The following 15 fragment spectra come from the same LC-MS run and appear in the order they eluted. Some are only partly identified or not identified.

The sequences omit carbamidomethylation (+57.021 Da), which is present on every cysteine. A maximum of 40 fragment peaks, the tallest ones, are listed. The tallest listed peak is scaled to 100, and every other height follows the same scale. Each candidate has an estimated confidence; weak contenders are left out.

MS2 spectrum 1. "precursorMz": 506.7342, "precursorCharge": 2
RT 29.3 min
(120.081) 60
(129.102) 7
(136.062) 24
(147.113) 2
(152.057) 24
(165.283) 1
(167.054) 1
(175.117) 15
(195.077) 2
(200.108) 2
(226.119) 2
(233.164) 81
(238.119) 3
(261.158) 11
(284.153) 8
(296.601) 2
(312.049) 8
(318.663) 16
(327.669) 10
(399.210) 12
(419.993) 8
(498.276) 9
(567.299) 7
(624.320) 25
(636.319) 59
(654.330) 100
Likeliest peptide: FISS(+79.97)VHSR, probability 98%
Theoretical neutral mass: 1011.4539 Da | Precursor error: -0.0 ppm | Intensity explained: 63%
Peak annotations:
(120.081) 60 = imm(F)
(129.102) 7 = ?
(136.062) 24 = ?
(147.113) 2 = ?
(152.057) 24 = ?
(165.283) 1 = ?
(167.054) 1 = ?
(175.117) 15 = y1
(195.077) 2 = ?
(200.108) 2 = ?
(226.119) 2 = ?
(233.164) 81 = a2
(238.119) 3 = ?
(261.158) 11 = b2
(284.153) 8 = y5-H3PO4²⁺
(296.601) 2 = ?
(312.049) 8 = ?
(318.663) 16 = ?
(327.669) 10 = y6-H3PO4²⁺
(399.210) 12 = y3
(419.993) 8 = ?
(498.276) 9 = y4
(567.299) 7 = y5-H3PO4
(624.320) 25 = ?
(636.319) 59 = ?
(654.330) 100 = y6-H3PO4

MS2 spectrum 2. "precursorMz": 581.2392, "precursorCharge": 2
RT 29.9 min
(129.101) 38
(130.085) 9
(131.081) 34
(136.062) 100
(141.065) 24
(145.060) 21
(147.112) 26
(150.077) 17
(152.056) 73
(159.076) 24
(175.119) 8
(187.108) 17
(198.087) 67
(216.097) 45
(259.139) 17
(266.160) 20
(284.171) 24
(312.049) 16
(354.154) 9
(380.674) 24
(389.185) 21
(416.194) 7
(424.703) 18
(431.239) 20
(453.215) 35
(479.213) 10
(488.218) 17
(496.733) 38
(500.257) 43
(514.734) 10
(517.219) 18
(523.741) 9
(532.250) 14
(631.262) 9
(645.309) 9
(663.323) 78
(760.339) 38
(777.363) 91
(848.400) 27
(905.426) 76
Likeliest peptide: ASGANYS(+79.97)FHK, probability 99%
Theoretical neutral mass: 1160.4652 Da | Precursor error: -1.2 ppm | Intensity explained: 66%
Peak annotations:
(129.101) 38 = y1-H2O
(130.085) 9 = y1-NH3
(131.081) 34 = a2
(136.062) 100 = ?
(141.065) 24 = b2-H2O
(145.060) 21 = internal SG
(147.112) 26 = y1
(150.077) 17 = ?
(152.056) 73 = ?
(159.076) 24 = b2
(175.119) 8 = ?
(187.108) 17 = ?
(198.087) 67 = b3-H2O
(216.097) 45 = b3
(259.139) 17 = ?
(266.160) 20 = y2-H2O
(284.171) 24 = y2
(312.049) 16 = ?
(354.154) 9 = ?
(380.674) 24 = ?
(389.185) 21 = y6-H3PO4²⁺
(416.194) 7 = ?
(424.703) 18 = y7-H3PO4²⁺
(431.239) 20 = y3
(453.215) 35 = y8-H3PO4²⁺
(479.213) 10 = ?
(488.218) 17 = ?
(496.733) 38 = y9-H3PO4²⁺
(500.257) 43 = y4-H3PO4
(514.734) 10 = ?
(517.219) 18 = ?
(523.741) 9 = ?
(532.250) 14 = precursor-H3PO4²⁺
(631.262) 9 = ?
(645.309) 9 = ?
(663.323) 78 = y5-H3PO4
(760.339) 38 = ?
(777.363) 91 = y6-H3PO4
(848.400) 27 = y7-H3PO4
(905.426) 76 = y8-H3PO4

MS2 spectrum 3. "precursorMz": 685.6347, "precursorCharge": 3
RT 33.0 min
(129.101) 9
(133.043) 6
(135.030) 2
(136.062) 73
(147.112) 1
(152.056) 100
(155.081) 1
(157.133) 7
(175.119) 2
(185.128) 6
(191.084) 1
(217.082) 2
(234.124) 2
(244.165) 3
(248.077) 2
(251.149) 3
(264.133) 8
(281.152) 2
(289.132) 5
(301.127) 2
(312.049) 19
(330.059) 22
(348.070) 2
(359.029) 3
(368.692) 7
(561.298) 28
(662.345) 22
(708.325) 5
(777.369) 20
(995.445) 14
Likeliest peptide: IACKS(+79.97)PPPESMDTPTSTR, probability 90%
Theoretical neutral mass: 2053.8850 Da | Precursor error: -1.3 ppm | Intensity explained: 31%
Peak annotations:
(129.101) 9 = ?
(133.043) 6 = imm(C(cam))
(135.030) 2 = ?
(136.062) 73 = ?
(147.112) 1 = ?
(152.056) 100 = ?
(155.081) 1 = ?
(157.133) 7 = a2
(175.119) 2 = y1
(185.128) 6 = b2
(191.084) 1 = ?
(217.082) 2 = ?
(234.124) 2 = ?
(244.165) 3 = ?
(248.077) 2 = ?
(251.149) 3 = ?
(264.133) 8 = ?
(281.152) 2 = y5²⁺
(289.132) 5 = ?
(301.127) 2 = ?
(312.049) 19 = ?
(330.059) 22 = ?
(348.070) 2 = ?
(359.029) 3 = ?
(368.692) 7 = b7-H3PO4²⁺
(561.298) 28 = y5
(662.345) 22 = y6
(708.325) 5 = y13²⁺
(777.369) 20 = y7
(995.445) 14 = y9

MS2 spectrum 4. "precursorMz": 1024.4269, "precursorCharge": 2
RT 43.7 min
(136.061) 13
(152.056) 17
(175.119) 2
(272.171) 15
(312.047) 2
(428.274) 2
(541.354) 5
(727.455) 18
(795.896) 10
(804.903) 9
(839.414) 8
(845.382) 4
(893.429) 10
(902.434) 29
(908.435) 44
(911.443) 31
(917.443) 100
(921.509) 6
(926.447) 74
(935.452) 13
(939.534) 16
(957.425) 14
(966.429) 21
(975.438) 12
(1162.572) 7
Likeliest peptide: SSS(+79.97)QSGSGPSS(+79.97)PDSVLRPR, probability 25%; or S(+79.97)SSQSGSGPSS(+79.97)PDSVLRPR, probability 15%; or SS(+79.97)SQSGSGPSS(+79.97)PDSVLRPR, probability 15%
Too few site-determining ions to place the modification firmly.
Peak annotations for the first candidate:
(136.061) 13 = ?
(152.056) 17 = ?
(175.119) 2 = y1
(272.171) 15 = y2
(312.047) 2 = ?
(428.274) 2 = y3
(541.354) 5 = y4
(727.455) 18 = y6
(795.896) 10 = ?
(804.903) 9 = y16-H3PO4²⁺
(839.414) 8 = ?
(845.382) 4 = y16-NH3²⁺
(893.429) 10 = ?
(902.434) 29 = ?
(908.435) 44 = ?
(911.443) 31 = ?
(917.443) 100 = ?
(921.509) 6 = ?
(926.447) 74 = ?
(935.452) 13 = ?
(939.534) 16 = y8
(957.425) 14 = ?
(966.429) 21 = ?
(975.438) 12 = precursor-H3PO4²⁺
(1162.572) 7 = ?

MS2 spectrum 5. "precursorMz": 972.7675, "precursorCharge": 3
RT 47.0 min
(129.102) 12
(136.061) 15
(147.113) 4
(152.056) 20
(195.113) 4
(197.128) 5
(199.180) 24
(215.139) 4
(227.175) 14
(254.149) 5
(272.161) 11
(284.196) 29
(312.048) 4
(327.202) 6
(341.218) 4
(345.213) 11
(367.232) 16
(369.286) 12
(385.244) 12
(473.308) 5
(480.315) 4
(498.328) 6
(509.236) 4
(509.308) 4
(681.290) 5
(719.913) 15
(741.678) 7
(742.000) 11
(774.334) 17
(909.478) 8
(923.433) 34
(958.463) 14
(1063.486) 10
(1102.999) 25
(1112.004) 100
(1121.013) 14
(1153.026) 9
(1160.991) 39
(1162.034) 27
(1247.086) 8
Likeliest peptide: LLGLTPPEGGAGDRSEEEAS(+79.97)S(+79.97)TEKPTK, probability 15%; or LLGLTPPEGGAGDRS(+79.97)EEEASS(+79.97)TEKPTK, probability 10%; or LLGLTPPEGGAGDRS(+79.97)EEEAS(+79.97)STEKPTK, probability 10%; or LLGLTPPEGGAGDRSEEEAS(+79.97)ST(+79.97)EKPTK, probability 5%
Too few site-determining ions to place the modification firmly.
Peak annotations for the first candidate:
(129.102) 12 = y1-H2O
(136.061) 15 = ?
(147.113) 4 = y1
(152.056) 20 = ?
(195.113) 4 = ?
(197.128) 5 = ?
(199.180) 24 = a2
(215.139) 4 = ?
(227.175) 14 = b2
(254.149) 5 = internal GLT-H2O
(272.161) 11 = internal GLT
(284.196) 29 = b3
(312.048) 4 = ?
(327.202) 6 = y3-H2O
(341.218) 4 = ?
(345.213) 11 = y3
(367.232) 16 = ?
(369.286) 12 = ?
(385.244) 12 = internal LGLT
(473.308) 5 = y4
(480.315) 4 = b5-H2O
(498.328) 6 = b5
(509.236) 4 = internal PPEGGA
(509.308) 4 = ?
(681.290) 5 = ?
(719.913) 15 = ?
(741.678) 7 = ?
(742.000) 11 = ?
(774.334) 17 = ?
(909.478) 8 = ?
(923.433) 34 = ?
(958.463) 14 = ?
(1063.486) 10 = ?
(1102.999) 25 = ?
(1112.004) 100 = ?
(1121.013) 14 = ?
(1153.026) 9 = ?
(1160.991) 39 = y22-H3PO4²⁺
(1162.034) 27 = ?
(1247.086) 8 = ?

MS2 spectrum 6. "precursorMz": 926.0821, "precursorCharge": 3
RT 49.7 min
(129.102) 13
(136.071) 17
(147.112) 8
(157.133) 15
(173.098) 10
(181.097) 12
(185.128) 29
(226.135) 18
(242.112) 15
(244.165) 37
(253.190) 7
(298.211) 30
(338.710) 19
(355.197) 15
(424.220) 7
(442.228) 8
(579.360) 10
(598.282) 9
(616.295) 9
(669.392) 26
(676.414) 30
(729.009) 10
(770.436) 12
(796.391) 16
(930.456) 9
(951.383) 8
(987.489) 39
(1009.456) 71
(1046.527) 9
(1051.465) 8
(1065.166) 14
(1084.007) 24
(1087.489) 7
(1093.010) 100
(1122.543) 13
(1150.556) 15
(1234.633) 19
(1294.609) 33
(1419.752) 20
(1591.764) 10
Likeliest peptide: TASISSS(+79.97)PSEGTPTVGSYGCTPQSLPK, probability 45%; or TAS(+79.97)ISSSPSEGTPTVGSYGCTPQSLPK, probability 10%; or T(+79.97)ASISSSPSEGTPTVGSYGCTPQSLPK, probability 10%; or TASISSSPS(+79.97)EGTPTVGSYGCTPQSLPK, probability 10%
Too few site-determining ions to place the modification firmly.
Peak annotations for the first candidate:
(129.102) 13 = y1-H2O
(136.071) 17 = ?
(147.112) 8 = y1
(157.133) 15 = ?
(173.098) 10 = ?
(181.097) 12 = ?
(185.128) 29 = ?
(226.135) 18 = ?
(242.112) 15 = b3-H2O
(244.165) 37 = y2
(253.190) 7 = ?
(298.211) 30 = ?
(338.710) 19 = ?
(355.197) 15 = b4-H2O
(424.220) 7 = ?
(442.228) 8 = b5-H2O
(579.360) 10 = ?
(598.282) 9 = ?
(616.295) 9 = b7-H3PO4
(669.392) 26 = y6
(676.414) 30 = ?
(729.009) 10 = ?
(770.436) 12 = y7
(796.391) 16 = y15²⁺
(930.456) 9 = ?
(951.383) 8 = ?
(987.489) 39 = y9
(1009.456) 71 = ?
(1046.527) 9 = ?
(1051.465) 8 = ?
(1065.166) 14 = ?
(1084.007) 24 = ?
(1087.489) 7 = b12-H3PO4
(1093.010) 100 = ?
(1122.543) 13 = ?
(1150.556) 15 = y10
(1234.633) 19 = ?
(1294.609) 33 = y12
(1419.752) 20 = ?
(1591.764) 10 = y15

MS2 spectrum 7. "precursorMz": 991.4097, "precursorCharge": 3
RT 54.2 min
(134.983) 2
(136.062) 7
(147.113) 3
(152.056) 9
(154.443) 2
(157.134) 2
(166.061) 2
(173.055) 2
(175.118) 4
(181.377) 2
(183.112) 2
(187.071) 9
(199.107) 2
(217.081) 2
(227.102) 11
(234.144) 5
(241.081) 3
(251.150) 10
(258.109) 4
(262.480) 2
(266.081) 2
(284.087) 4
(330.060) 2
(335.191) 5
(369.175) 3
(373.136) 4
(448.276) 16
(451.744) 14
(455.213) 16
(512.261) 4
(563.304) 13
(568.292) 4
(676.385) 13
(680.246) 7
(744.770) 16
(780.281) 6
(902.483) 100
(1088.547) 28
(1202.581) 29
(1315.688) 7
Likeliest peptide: LHGGFDS(+79.97)DCSEDGEALNGEPELDLTSK, probability 55%; or LHGGFDSDCS(+79.97)EDGEALNGEPELDLTSK, probability 40%
Too few site-determining ions to place the modification firmly.
Peak annotations for the first candidate:
(134.983) 2 = ?
(136.062) 7 = ?
(147.113) 3 = y1
(152.056) 9 = ?
(154.443) 2 = ?
(157.134) 2 = ?
(166.061) 2 = ?
(173.055) 2 = internal DG
(175.118) 4 = ?
(181.377) 2 = ?
(183.112) 2 = ?
(187.071) 9 = internal GE
(199.107) 2 = internal EP-CO
(217.081) 2 = internal SE
(227.102) 11 = internal EP
(234.144) 5 = y2
(241.081) 3 = ?
(251.150) 10 = b2
(258.109) 4 = internal GEA
(262.480) 2 = ?
(266.081) 2 = ?
(284.087) 4 = ?
(330.060) 2 = ?
(335.191) 5 = y3
(369.175) 3 = ?
(373.136) 4 = internal DGEA
(448.276) 16 = y4
(451.744) 14 = y8²⁺
(455.213) 16 = internal PELD
(512.261) 4 = b5
(563.304) 13 = y5
(568.292) 4 = ?
(676.385) 13 = y6
(680.246) 7 = b13-H3PO4²⁺
(744.770) 16 = b14-H3PO4²⁺
(780.281) 6 = b15-H3PO4²⁺
(902.483) 100 = y8
(1088.547) 28 = y10
(1202.581) 29 = y11
(1315.688) 7 = ?

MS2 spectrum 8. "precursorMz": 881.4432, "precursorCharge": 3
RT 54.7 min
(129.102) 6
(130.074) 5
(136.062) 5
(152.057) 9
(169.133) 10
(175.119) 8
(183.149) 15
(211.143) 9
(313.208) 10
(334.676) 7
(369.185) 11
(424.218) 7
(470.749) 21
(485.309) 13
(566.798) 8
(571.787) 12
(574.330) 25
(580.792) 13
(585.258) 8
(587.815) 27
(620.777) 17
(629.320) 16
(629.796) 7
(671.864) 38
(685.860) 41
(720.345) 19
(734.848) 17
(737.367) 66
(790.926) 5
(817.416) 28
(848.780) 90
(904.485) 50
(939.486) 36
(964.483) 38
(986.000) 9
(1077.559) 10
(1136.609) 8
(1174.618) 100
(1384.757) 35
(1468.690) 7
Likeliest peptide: RREPES(+79.97)PPASAPIPLFGADTIGQR, probability 90%
Theoretical neutral mass: 2641.3014 Da | Precursor error: +2.4 ppm | Intensity explained: 77%
Peak annotations:
(129.102) 6 = ?
(130.074) 5 = ?
(136.062) 5 = ?
(152.057) 9 = ?
(169.133) 10 = ?
(175.119) 8 = y1
(183.149) 15 = internal PI-CO
(211.143) 9 = internal PI
(313.208) 10 = b2
(334.676) 7 = b5²⁺
(369.185) 11 = b6-H3PO4²⁺
(424.218) 7 = internal PPASA
(470.749) 21 = ?
(485.309) 13 = ?
(566.798) 8 = ?
(571.787) 12 = ?
(574.330) 25 = y5
(580.792) 13 = b11-H3PO4²⁺
(585.258) 8 = b10-H2O²⁺
(587.815) 27 = y11²⁺
(620.777) 17 = b11-H2O²⁺
(629.320) 16 = b12-H3PO4²⁺
(629.796) 7 = ?
(671.864) 38 = ?
(685.860) 41 = b13-H3PO4²⁺
(720.345) 19 = ?
(734.848) 17 = b13²⁺
(737.367) 66 = b6-H3PO4
(790.926) 5 = b15-H3PO4²⁺
(817.416) 28 = y8
(848.780) 90 = precursor-H3PO4³⁺
(904.485) 50 = y18²⁺
(939.486) 36 = ?
(964.483) 38 = y9
(986.000) 9 = b19-H3PO4²⁺
(1077.559) 10 = y10
(1136.609) 8 = ?
(1174.618) 100 = y11
(1384.757) 35 = y13
(1468.690) 7 = b13

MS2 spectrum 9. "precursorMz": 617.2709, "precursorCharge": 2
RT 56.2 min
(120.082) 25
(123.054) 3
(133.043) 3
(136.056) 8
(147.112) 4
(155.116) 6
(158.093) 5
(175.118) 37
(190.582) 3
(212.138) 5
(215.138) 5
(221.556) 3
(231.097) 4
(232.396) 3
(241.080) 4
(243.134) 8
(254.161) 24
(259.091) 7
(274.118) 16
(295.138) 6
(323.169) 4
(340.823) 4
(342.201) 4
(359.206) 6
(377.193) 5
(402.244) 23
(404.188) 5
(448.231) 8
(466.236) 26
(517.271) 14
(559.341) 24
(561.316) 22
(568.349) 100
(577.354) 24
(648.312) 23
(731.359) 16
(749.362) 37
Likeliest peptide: FGS(+79.97)LTMDGGLR, probability 99%
Theoretical neutral mass: 1232.5261 Da | Precursor error: +0.9 ppm | Intensity explained: 40%
Peak annotations:
(120.082) 25 = imm(F)
(123.054) 3 = ?
(133.043) 3 = ?
(136.056) 8 = ?
(147.112) 4 = ?
(155.116) 6 = ?
(158.093) 5 = y1-NH3
(175.118) 37 = y1
(190.582) 3 = ?
(212.138) 5 = ?
(215.138) 5 = internal LT
(221.556) 3 = ?
(231.097) 4 = ?
(232.396) 3 = ?
(241.080) 4 = ?
(243.134) 8 = ?
(254.161) 24 = ?
(259.091) 7 = ?
(274.118) 16 = b3-H3PO4
(295.138) 6 = ?
(323.169) 4 = ?
(340.823) 4 = ?
(342.201) 4 = ?
(359.206) 6 = ?
(377.193) 5 = ?
(402.244) 23 = y4
(404.188) 5 = ?
(448.231) 8 = ?
(466.236) 26 = y9-H3PO4²⁺
(517.271) 14 = y5
(559.341) 24 = ?
(561.316) 22 = ?
(568.349) 100 = ?
(577.354) 24 = ?
(648.312) 23 = y6
(731.359) 16 = ?
(749.362) 37 = y7

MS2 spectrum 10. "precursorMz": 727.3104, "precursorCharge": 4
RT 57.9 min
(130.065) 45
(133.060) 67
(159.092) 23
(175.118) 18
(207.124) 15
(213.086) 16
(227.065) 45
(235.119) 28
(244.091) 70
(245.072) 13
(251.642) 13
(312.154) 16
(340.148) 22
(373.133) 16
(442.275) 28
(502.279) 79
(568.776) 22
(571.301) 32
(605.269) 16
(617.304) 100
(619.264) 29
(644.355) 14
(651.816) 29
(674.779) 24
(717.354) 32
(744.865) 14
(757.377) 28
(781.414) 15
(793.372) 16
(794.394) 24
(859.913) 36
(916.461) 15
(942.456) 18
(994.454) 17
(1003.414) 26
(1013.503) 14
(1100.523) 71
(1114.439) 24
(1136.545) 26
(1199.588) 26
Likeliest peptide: DQEPDVHYDFEPHVSANAWS(+79.97)PVMR, probability 99%
Theoretical neutral mass: 2905.2167 Da | Precursor error: -1.4 ppm | Intensity explained: 48%
Peak annotations:
(130.065) 45 = ?
(133.060) 67 = ?
(159.092) 23 = imm(W)
(175.118) 18 = y1
(207.124) 15 = internal PH-CO
(213.086) 16 = internal PD
(227.065) 45 = b2-NH3
(235.119) 28 = internal PH
(244.091) 70 = b2
(245.072) 13 = ?
(251.642) 13 = y4²⁺
(312.154) 16 = internal PDV
(340.148) 22 = ?
(373.133) 16 = b3
(442.275) 28 = ?
(502.279) 79 = y4
(568.776) 22 = ?
(571.301) 32 = y5-H3PO4
(605.269) 16 = ?
(617.304) 100 = ?
(619.264) 29 = ?
(644.355) 14 = ?
(651.816) 29 = ?
(674.779) 24 = ?
(717.354) 32 = y13-H3PO4²⁺
(744.865) 14 = ?
(757.377) 28 = y6-H3PO4
(781.414) 15 = ?
(793.372) 16 = ?
(794.394) 24 = ?
(859.913) 36 = ?
(916.461) 15 = ?
(942.456) 18 = y8-H3PO4
(994.454) 17 = y17-H3PO4²⁺
(1003.414) 26 = ?
(1013.503) 14 = ?
(1100.523) 71 = y10-H3PO4
(1114.439) 24 = ?
(1136.545) 26 = ?
(1199.588) 26 = y11-H3PO4

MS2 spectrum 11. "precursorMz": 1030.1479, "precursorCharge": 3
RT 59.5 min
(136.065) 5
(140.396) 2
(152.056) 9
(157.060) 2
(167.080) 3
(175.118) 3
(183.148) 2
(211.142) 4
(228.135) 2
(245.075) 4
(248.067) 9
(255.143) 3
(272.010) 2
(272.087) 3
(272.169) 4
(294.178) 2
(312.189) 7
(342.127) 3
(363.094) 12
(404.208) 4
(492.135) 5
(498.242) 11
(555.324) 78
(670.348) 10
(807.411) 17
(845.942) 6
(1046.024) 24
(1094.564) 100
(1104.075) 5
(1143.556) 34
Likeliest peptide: SCDEPLTPPPHS(+79.97)PTSMLQLIHDPVSPR, probability 85%
Theoretical neutral mass: 3087.4195 Da | Precursor error: +0.8 ppm | Intensity explained: 88%
Peak annotations:
(136.065) 5 = ?
(140.396) 2 = ?
(152.056) 9 = ?
(157.060) 2 = ?
(167.080) 3 = ?
(175.118) 3 = y1
(183.148) 2 = internal PL-CO
(211.142) 4 = internal PL
(228.135) 2 = ?
(245.075) 4 = internal DE
(248.067) 9 = b2
(255.143) 3 = y2-NH3
(272.010) 2 = ?
(272.087) 3 = ?
(272.169) 4 = y2
(294.178) 2 = internal PLT-H2O
(312.189) 7 = internal PLT
(342.127) 3 = internal DEP
(363.094) 12 = b3
(404.208) 4 = y7²⁺
(492.135) 5 = b4
(498.242) 11 = ?
(555.324) 78 = y5
(670.348) 10 = y6
(807.411) 17 = y7
(845.942) 6 = y15²⁺
(1046.024) 24 = y19-H3PO4²⁺
(1094.564) 100 = y20-H3PO4²⁺
(1104.075) 5 = ?
(1143.556) 34 = y20²⁺

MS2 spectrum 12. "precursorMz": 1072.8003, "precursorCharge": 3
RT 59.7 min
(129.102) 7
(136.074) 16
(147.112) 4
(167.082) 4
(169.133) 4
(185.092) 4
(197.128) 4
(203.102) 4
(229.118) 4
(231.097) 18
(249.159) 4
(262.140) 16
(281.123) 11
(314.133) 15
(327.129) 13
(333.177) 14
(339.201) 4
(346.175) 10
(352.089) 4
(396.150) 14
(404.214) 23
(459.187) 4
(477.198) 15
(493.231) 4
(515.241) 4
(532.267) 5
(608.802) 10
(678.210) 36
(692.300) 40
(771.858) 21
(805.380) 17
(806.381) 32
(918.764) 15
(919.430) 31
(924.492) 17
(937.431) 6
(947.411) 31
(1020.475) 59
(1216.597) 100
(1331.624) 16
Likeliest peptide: TETYVEANMGLNPSS(+79.97)PNDPVTNICQAADK, probability 80%; or TETYVEANMGLNPS(+79.97)SPNDPVTNICQAADK, probability 15%
Too few site-determining ions to place the modification firmly.
Peak annotations for the first candidate:
(129.102) 7 = y1-H2O
(136.074) 16 = imm(Y)
(147.112) 4 = y1
(167.082) 4 = internal PS-H2O
(169.133) 4 = internal PV-CO
(185.092) 4 = internal PS
(197.128) 4 = internal PV
(203.102) 4 = a2
(229.118) 4 = internal VE
(231.097) 18 = b2
(249.159) 4 = ?
(262.140) 16 = y2
(281.123) 11 = ?
(314.133) 15 = b3-H2O
(327.129) 13 = internal PND
(333.177) 14 = y3
(339.201) 4 = ?
(346.175) 10 = ?
(352.089) 4 = internal PSS(+79.97)
(396.150) 14 = ?
(404.214) 23 = y4
(459.187) 4 = ?
(477.198) 15 = b4-H2O
(493.231) 4 = internal ETYV
(515.241) 4 = y5-NH3
(532.267) 5 = y5
(608.802) 10 = y11²⁺
(678.210) 36 = internal PSS(+79.97)PND
(692.300) 40 = y6
(771.858) 21 = y14²⁺
(805.380) 17 = y7
(806.381) 32 = y15-H3PO4²⁺
(918.764) 15 = ?
(919.430) 31 = y8
(924.492) 17 = ?
(937.431) 6 = ?
(947.411) 31 = y17²⁺
(1020.475) 59 = y9
(1216.597) 100 = y11
(1331.624) 16 = y12

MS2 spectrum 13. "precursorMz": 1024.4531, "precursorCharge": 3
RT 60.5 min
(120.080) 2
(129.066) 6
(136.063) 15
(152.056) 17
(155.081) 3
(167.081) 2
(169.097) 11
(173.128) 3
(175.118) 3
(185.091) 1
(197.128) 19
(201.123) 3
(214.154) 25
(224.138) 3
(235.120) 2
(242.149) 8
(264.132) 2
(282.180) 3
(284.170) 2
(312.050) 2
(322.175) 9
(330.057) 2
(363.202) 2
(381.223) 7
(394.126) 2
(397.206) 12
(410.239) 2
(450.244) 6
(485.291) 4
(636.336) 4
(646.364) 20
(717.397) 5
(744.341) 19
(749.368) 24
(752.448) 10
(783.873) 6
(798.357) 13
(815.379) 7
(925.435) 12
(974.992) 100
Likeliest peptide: QLPALDGSLMGPES(+79.97)PPAQEEEAPVS(+79.97)PHK, probability 60%; or QLPALDGS(+79.97)LMGPESPPAQEEEAPVS(+79.97)PHK, probability 30%
Too few site-determining ions to place the modification firmly.
Peak annotations for the first candidate:
(120.080) 2 = ?
(129.066) 6 = ?
(136.063) 15 = ?
(152.056) 17 = ?
(155.081) 3 = ?
(167.081) 2 = ?
(169.097) 11 = ?
(173.128) 3 = ?
(175.118) 3 = ?
(185.091) 1 = ?
(197.128) 19 = ?
(201.123) 3 = ?
(214.154) 25 = a2
(224.138) 3 = b2-H2O
(235.120) 2 = ?
(242.149) 8 = b2
(264.132) 2 = ?
(282.180) 3 = internal LPA
(284.170) 2 = y2
(312.050) 2 = ?
(322.175) 9 = b3-NH3
(330.057) 2 = ?
(363.202) 2 = ?
(381.223) 7 = y3
(394.126) 2 = ?
(397.206) 12 = internal PALD
(410.239) 2 = b4
(450.244) 6 = y4-H3PO4
(485.291) 4 = ?
(636.336) 4 = ?
(646.364) 20 = y6-H3PO4
(717.397) 5 = y7-H3PO4
(744.341) 19 = y6
(749.368) 24 = y14-H3PO4²⁺
(752.448) 10 = ?
(783.873) 6 = ?
(798.357) 13 = y14²⁺
(815.379) 7 = y7
(925.435) 12 = ?
(974.992) 100 = ?

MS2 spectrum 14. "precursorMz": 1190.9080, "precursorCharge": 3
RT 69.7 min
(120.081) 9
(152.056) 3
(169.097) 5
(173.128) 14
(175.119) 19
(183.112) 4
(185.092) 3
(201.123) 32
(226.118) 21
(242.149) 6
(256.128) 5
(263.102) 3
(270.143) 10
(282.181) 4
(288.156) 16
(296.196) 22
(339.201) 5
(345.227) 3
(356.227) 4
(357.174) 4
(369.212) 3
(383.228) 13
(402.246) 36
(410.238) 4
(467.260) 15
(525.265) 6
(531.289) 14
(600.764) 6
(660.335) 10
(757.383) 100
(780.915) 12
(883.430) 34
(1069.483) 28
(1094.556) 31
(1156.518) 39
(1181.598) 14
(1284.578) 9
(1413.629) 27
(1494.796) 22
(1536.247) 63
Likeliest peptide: LSLSPALQDALHTFPQLQVEQSGEGS(+79.97)PEEGAVR, probability 90%
Theoretical neutral mass: 3569.7039 Da | Precursor error: -0.5 ppm | Intensity explained: 89%
Peak annotations:
(120.081) 9 = imm(F)
(152.056) 3 = ?
(169.097) 5 = internal PA
(173.128) 14 = a2
(175.119) 19 = y1
(183.112) 4 = b2-H2O
(185.092) 3 = internal SP
(201.123) 32 = b2
(226.118) 21 = internal PQ
(242.149) 6 = internal LQ
(256.128) 5 = internal SPA
(263.102) 3 = ?
(270.143) 10 = internal SLS-H2O
(282.181) 4 = internal PAL
(288.156) 16 = internal SLS
(296.196) 22 = b3-H2O
(339.201) 5 = internal PQL
(345.227) 3 = y3
(356.227) 4 = ?
(357.174) 4 = ?
(369.212) 3 = internal LSPA
(383.228) 13 = b4-H2O
(402.246) 36 = y4
(410.238) 4 = internal PALQ
(467.260) 15 = internal PQLQ
(525.265) 6 = internal PALQD
(531.289) 14 = y5
(600.764) 6 = ?
(660.335) 10 = y6
(757.383) 100 = y7
(780.915) 12 = ?
(883.430) 34 = y9-H3PO4
(1069.483) 28 = y11-H3PO4
(1094.556) 31 = ?
(1156.518) 39 = y12-H3PO4
(1181.598) 14 = ?
(1284.578) 9 = y13-H3PO4
(1413.629) 27 = y14-H3PO4
(1494.796) 22 = b14
(1536.247) 63 = b29-H3PO4²⁺

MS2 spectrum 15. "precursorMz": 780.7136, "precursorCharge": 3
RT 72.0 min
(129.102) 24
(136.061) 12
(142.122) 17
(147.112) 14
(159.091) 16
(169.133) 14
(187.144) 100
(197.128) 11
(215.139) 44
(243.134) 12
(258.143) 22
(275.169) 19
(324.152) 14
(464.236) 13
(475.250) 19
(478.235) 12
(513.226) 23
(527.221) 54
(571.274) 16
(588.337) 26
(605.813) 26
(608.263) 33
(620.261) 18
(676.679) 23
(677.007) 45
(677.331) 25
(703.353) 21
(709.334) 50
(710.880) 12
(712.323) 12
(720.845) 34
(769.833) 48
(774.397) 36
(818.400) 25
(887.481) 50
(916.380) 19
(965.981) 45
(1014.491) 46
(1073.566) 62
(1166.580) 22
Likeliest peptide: LTPPESQS(+79.97)PLHWLADLAEQK, probability 80%; or LTPPES(+79.97)QSPLHWLADLAEQK, probability 20%
Too few site-determining ions to place the modification firmly.
Peak annotations for the first candidate:
(129.102) 24 = y1-H2O
(136.061) 12 = ?
(142.122) 17 = ?
(147.112) 14 = y1
(159.091) 16 = imm(W)
(169.133) 14 = ?
(187.144) 100 = a2
(197.128) 11 = b2-H2O
(215.139) 44 = b2
(243.134) 12 = ?
(258.143) 22 = y2-NH3
(275.169) 19 = y2
(324.152) 14 = internal PPE
(464.236) 13 = ?
(475.250) 19 = y4
(478.235) 12 = ?
(513.226) 23 = ?
(527.221) 54 = ?
(571.274) 16 = ?
(588.337) 26 = y5
(605.813) 26 = y10²⁺
(608.263) 33 = ?
(620.261) 18 = ?
(676.679) 23 = ?
(677.007) 45 = ?
(677.331) 25 = ?
(703.353) 21 = y6
(709.334) 50 = y18³⁺
(710.880) 12 = y12²⁺
(712.323) 12 = ?
(720.845) 34 = ?
(769.833) 48 = ?
(774.397) 36 = y7
(818.400) 25 = ?
(887.481) 50 = y8
(916.380) 19 = ?
(965.981) 45 = y17-H3PO4²⁺
(1014.491) 46 = ?
(1073.566) 62 = y9
(1166.580) 22 = ?

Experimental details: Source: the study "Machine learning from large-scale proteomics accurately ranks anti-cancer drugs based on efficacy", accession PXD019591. This sample is of Homo sapiens origin. Recorded for this sample: material: cancer cell line. The digesting enzyme was trypsin. Spectra were acquired on Q Exactive Plus.